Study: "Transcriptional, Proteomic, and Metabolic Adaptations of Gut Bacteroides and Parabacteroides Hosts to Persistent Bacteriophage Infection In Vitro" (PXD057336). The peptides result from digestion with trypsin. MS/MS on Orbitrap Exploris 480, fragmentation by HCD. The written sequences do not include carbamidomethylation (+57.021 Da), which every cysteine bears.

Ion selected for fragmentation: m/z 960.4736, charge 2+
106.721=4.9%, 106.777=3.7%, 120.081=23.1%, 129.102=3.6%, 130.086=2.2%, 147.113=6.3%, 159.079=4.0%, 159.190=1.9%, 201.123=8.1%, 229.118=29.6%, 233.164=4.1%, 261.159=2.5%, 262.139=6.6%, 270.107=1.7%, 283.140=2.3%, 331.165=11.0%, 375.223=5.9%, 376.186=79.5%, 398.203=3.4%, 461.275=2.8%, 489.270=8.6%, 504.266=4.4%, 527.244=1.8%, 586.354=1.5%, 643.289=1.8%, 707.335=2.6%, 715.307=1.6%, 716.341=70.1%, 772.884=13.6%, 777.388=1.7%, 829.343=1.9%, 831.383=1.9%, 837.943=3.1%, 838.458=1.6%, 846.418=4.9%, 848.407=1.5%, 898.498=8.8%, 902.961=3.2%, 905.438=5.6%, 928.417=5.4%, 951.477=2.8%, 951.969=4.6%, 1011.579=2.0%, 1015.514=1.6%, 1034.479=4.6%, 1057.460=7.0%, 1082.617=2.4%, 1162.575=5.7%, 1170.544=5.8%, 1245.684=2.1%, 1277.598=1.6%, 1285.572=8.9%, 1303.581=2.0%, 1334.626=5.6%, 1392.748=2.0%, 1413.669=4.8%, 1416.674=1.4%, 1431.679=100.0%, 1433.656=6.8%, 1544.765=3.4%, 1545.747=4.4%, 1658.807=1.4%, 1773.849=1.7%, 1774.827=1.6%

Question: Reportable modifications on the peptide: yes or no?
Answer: None to report.

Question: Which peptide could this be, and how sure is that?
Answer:
- DLFIPGDKEGMNVELDK - 99%

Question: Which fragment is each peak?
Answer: y13 at 1431.68 | b3 at 376.19 | y13 2+ at 716.34 | b2 at 229.12 | imm(F) at 120.08 | y14 2+ at 772.88 | b4 at 489.27 | a2 at 201.12 | y2 at 262.14 | y1 at 147.11 | y3 at 375.22 | y10 at 1162.58 | y8 at 905.44 | y12 at 1334.63 | y15 2+ at 846.42 | y13-H2O at 1413.67 | y9 at 1034.48 | y4 at 504.27 | internal-LF-CO at 233.16 | y1-H2O at 129.10 | internal-PGDK at 398.20 | y14 at 1544.77 | y16 2+ at 902.96 | a4 at 461.28 | precursor-H2O 2+ at 951.48 | y13-H2O 2+ at 707.34 | internal-LF at 261.16 | y1-NH3 at 130.09 | y7-NH3 at 831.38 | internal-PGDKE at 527.24 | internal-PGD at 270.11 | y11 at 1277.60 | b9 at 1015.51 | b13 at 1416.67 | b15 at 1658.81
Probably mixed in: MNPGQFYALPQSPQTLK (2+), giving y5 at 586.35 | y8 at 898.50 | y9 at 1011.58 | y10 at 1082.62 | y11 at 1245.68 | y12 at 1392.75 | b16 at 1773.85